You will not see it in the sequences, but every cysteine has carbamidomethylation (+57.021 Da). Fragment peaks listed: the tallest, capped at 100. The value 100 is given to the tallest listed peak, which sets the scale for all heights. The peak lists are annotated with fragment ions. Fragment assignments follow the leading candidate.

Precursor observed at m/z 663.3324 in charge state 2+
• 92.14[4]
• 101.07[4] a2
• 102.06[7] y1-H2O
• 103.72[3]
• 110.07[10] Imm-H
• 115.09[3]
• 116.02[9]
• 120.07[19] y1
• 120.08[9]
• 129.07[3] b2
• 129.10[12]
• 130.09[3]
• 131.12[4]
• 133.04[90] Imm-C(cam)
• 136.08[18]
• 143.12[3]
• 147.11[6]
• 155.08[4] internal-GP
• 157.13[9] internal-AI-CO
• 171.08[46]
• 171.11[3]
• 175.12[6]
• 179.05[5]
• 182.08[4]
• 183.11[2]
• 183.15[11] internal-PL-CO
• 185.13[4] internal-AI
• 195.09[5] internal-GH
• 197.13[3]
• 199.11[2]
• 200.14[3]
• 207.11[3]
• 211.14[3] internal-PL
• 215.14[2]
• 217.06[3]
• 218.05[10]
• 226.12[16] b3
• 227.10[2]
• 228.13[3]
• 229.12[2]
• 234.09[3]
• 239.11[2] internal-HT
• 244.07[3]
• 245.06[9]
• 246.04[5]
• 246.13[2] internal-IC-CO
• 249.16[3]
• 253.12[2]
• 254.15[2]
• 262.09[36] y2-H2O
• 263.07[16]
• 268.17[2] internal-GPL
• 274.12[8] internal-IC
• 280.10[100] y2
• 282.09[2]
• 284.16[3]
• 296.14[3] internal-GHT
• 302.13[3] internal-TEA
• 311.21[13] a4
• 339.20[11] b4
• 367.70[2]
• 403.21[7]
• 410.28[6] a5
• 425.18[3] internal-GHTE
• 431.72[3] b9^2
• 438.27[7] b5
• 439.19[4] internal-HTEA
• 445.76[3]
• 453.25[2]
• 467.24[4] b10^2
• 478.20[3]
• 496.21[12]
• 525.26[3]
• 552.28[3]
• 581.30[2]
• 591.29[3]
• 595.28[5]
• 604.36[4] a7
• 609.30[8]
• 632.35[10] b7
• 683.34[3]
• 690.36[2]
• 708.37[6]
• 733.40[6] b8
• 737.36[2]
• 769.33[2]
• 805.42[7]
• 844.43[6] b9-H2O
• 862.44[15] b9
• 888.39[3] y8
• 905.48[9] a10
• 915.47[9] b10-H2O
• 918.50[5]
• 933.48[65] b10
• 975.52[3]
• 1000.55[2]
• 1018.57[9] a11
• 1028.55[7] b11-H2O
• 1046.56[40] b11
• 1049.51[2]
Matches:
1) AGPLVGHTEAICT (0.99)
Mods: only the fixed ones; Calculated monoisotopic mass: 1324.6445 Da; Error: +4.3 ppm; Share of listed intensity explained: 65%; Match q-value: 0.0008; Specificity: one end was not made by the enzyme; Residues the ladder does not order: A1-G2, G6-H7

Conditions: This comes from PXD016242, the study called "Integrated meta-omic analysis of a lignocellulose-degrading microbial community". Sample details: organism: SEM1b microbial consortium (Ruminiclostridium thermocellum, Coprothermobacter proteolyticus, Methanothermobacter thermautotrophicus and others); material: cells from culture; medium: spruce cellulose medium; time: 38 h. Cleaved with trypsin. Precursors were fragmented using HCD; instrument: Q Exactive.